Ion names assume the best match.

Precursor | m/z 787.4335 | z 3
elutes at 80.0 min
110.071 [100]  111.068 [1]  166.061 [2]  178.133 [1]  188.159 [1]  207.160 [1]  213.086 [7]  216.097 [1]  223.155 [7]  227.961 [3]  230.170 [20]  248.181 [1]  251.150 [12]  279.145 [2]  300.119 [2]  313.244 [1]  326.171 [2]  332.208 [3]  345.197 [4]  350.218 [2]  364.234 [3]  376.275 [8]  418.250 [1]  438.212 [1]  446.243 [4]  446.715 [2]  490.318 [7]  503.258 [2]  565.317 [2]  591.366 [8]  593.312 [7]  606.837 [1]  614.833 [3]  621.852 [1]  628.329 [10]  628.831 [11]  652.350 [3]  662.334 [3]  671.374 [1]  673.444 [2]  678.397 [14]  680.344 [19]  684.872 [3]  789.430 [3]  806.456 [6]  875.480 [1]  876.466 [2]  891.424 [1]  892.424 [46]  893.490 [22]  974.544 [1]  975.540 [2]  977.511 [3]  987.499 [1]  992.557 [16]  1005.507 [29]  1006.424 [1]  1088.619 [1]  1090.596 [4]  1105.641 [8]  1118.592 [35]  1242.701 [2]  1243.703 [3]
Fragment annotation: 376.275 is y1, 490.318 is y2, 591.366 is y3, 678.397 is y4, 806.456 is y5, 893.490 is y6, 992.557 is y7, 1105.641 is y8, 1242.701 is y9, 621.852 is y9 2+, 345.197 is b1, 446.243 is b2, 593.312 is b3, 680.344 is b4, 892.424 is b6, 1005.507 is b7, 1118.592 is b8, 628.329 is b9 2+, 684.872 is b10 2+, 789.430 is y5-NH3, 875.480 is y6-H2O, 876.466 is y6-NH3, 974.544 is y7-H2O, 1088.619 is y8-NH3, 662.334 is b4-H2O, 987.499 is b7-H2O, 418.250 is a2, 565.317 is a3, 652.350 is a4, 977.511 is a7, 1090.596 is a8, 213.086 is int PD, 216.097 is int SQ, 223.155 is int LH-CO, 251.150 is int LH, 300.119 is int SPD, 326.171 is int PDL, 350.218 is int HLV, 364.234 is int LLH, 110.071 is imm H, 230.170 is whole tag, 628.831 is b9 2+ iso1
Best hit: [+229.1629]-DTFSPDLLHLVSQSTNK[+229.1629]
Confidence in the match: near certain, 99%
Modified residues: a TMT 6/10/11-plex tag on the N-terminus and a TMT 6/10/11-plex tag on K17 | Calculated monoisotopic mass: 2359.2789 Da | Explained intensity: 92% | Bonds covered: 15 of 16 | Protein match: Myosin-VIIa (ck, Q9V3Z6) | Location: 565-581 | Organism: Drosophila melanogaster | Observed mass: 2359.279 Da

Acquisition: The sample was taken from Drosophila melanogaster. Proteolytic enzyme: trypsin. The measurements used Orbitrap Fusion as the mass spectrometer and HCD for fragmentation.